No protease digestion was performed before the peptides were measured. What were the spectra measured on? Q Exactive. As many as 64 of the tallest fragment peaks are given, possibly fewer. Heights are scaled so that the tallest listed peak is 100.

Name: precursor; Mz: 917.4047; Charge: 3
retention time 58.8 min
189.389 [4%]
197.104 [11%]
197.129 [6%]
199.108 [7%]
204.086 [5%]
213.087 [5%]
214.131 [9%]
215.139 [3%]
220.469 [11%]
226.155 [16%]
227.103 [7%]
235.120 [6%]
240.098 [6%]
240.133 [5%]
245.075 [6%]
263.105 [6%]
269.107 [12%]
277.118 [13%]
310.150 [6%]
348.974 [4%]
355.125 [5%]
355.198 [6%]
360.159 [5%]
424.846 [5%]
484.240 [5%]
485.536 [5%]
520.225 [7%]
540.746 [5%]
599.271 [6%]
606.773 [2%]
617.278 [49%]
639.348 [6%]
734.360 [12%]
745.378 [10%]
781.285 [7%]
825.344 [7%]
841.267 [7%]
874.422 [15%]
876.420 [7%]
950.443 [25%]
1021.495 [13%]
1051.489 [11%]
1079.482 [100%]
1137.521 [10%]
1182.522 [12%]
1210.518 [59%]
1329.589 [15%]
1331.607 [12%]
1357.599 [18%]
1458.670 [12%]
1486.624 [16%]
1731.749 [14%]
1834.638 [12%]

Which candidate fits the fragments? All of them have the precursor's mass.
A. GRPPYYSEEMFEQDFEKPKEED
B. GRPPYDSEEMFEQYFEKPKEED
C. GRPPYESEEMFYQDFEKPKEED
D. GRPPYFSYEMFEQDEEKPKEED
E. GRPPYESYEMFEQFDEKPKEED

Answer: A
Matching the b and y ions to the spectrum gives 12 for A, 6 for B, 7 for C, 5 for D and 10 for E.

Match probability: 0.99
Fragment ions: 197.104: b2-NH3 | 214.131: b2 | 226.155: int(KP) | 245.075: y2-H2O | 263.105: int(DF) | 277.118: int(FE) | 355.198: int(EKP) | 484.240: int(PKEE) | 520.225: y4 | 599.271: y5-H2O | 617.278: y5 | 734.360: b6 | 745.378: y6 | 874.422: y7 | 950.443: b8 | 1021.495: y8 | 1051.489: a9 | 1079.482: b9 | 1182.522: a10 | 1210.518: b10 | 1329.589: a11 | 1357.599: b11 | 1486.624: b12